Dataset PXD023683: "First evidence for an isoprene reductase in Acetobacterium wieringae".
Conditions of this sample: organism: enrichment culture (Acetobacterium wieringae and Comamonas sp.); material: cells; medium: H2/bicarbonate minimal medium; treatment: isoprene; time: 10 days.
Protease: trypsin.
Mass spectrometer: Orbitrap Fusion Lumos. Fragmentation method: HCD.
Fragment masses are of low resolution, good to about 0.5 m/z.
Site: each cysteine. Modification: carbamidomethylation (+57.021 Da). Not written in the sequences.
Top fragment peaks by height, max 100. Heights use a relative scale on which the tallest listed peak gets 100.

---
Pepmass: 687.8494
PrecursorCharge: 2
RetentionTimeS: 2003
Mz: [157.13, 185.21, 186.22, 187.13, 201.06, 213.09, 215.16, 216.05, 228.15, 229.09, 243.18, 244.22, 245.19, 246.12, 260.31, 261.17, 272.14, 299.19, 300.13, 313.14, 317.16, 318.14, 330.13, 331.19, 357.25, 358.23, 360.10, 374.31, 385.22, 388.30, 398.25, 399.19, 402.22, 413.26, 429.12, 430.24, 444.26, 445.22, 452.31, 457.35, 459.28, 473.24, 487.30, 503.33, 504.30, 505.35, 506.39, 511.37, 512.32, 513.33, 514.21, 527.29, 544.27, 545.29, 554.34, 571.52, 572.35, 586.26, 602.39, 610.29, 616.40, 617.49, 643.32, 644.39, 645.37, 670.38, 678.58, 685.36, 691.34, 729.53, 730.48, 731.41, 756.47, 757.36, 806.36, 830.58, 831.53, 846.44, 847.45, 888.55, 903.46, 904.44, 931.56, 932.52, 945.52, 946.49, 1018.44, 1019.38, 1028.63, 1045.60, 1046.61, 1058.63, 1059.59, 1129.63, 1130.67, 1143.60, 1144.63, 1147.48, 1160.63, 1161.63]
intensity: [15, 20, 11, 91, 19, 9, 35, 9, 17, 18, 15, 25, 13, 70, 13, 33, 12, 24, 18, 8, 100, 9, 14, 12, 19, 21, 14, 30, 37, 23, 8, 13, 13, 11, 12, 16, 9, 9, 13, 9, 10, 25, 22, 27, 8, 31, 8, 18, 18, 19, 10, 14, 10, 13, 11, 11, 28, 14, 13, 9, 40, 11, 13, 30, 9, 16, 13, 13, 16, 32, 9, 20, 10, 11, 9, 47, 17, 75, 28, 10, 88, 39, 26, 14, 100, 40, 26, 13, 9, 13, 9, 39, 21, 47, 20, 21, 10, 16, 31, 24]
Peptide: MNALVDEDIINK 99%
Modified residues: none
Monoisotopic mass: 1373.6861 Da
Precursor error: -1.3 ppm
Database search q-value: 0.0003
Residues whose order the peaks leave open: M1-N2, N11-K12
Fragment matches:
317.16  b3
945.52  y8
846.44  y7
246.12  b2
1129.63  y10
946.49  y8 isotope
1058.63  y9
261.17  y2
374.31  y3
644.39  b6
847.45  y7 isotope
473.24  y8++
299.19  b3-H2O
487.30  y4
1059.59  y9 isotope
1130.67  y10 isotope
731.41  y6
357.25  y3-NH3 or y6-H2O++
512.32  b5-NH3
229.09  b2-NH3
511.37  b5-H2O
228.15  b2-H2O
430.24  b4
243.18  y2-H2O
602.39  y5
402.22  a4
413.26  b4-NH3
645.37  b6 isotope